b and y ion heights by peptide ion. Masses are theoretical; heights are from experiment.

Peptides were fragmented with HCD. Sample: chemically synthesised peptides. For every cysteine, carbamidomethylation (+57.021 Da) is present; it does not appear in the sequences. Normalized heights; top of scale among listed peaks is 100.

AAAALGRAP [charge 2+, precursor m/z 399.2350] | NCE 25
116.071 27 y1
143.081 73 b2
214.119 80 b3
257.161 29 y5²⁺
285.156 26 b4
400.230 88 y4
513.314 100 y5
584.352 75 y6
655.389 66 y7

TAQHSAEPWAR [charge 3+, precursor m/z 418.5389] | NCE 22
173.092 25 b2
175.119 14 y1
246.156 11 y2
263.124 5 b5²⁺
265.148 94 y4²⁺
363.164 32 b7²⁺
432.235 19 y3
477.233 12 y8²⁺
529.288 100 y4
541.262 20 y9²⁺
576.781 20 y10²⁺
596.279 13 b6
725.321 34 b7

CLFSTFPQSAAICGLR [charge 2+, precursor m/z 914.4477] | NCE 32
175.119 4 y1
274.122 30 b2
345.224 2 y3
421.190 24 b3
505.255 6 y4
508.222 2 b4
536.782 5 y10²⁺
618.339 3 y5
689.376 5 y6
760.413 4 y7
847.445 7 y8
975.504 4 y9
1072.557 100 y10
1219.625 24 y11
1320.673 10 y12
1407.705 14 y13
1554.773 7 y14

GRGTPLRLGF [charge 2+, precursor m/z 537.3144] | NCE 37
166.086 30 y1
214.130 24 b2
223.108 30 y2
235.130 24 b5²⁺
271.151 5 b3
291.672 5 b6²⁺
336.192 5 y3
351.719 18 y6²⁺
369.722 41 b7²⁺
372.199 24 b4
402.242 2 y7²⁺
426.264 5 b8²⁺
454.775 10 b9²⁺
469.252 1 b5
492.293 10 y4
508.804 6 y9²⁺
582.336 25 b6
605.377 10 y5
702.430 100 y6
803.477 16 y7
860.499 78 y8

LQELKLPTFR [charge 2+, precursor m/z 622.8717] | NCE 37
175.119 20 y1
242.150 61 b2
322.187 4 y2
371.193 41 b3
381.237 3 y6²⁺
423.235 4 y3
437.779 1 y7²⁺
520.288 100 y4
566.330 5 y9²⁺
612.372 2 b5
633.372 70 y5
725.456 4 b6
761.467 64 y6
874.551 52 y7
1003.594 72 y8
1131.652 4 y9

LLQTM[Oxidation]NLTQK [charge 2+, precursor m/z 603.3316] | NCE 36
147.113 48 y1
227.175 55 b2
275.171 33 y2
355.234 11 b3
375.694 2 y6²⁺
376.219 100 y3
426.218 3 y7²⁺
489.303 27 y4
603.346 61 y5
717.360 6 b6
750.381 35 y6
851.429 94 y7
979.488 45 y8
1092.572 6 y9

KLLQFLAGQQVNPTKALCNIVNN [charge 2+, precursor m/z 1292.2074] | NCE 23
483.329 3 b4
630.397 4 b5
733.330 11 y6
743.481 7 b6
814.519 12 b7
846.414 4 y7
871.540 4 b8
917.451 6 y8
999.599 4 b9
1006.062 7 b18²⁺
1063.083 14 b19²⁺
1119.625 62 b20²⁺
1127.657 4 b10
1169.159 100 b21²⁺
1226.181 53 b22²⁺
1243.646 10 y11
1340.769 11 b12
1357.689 5 y12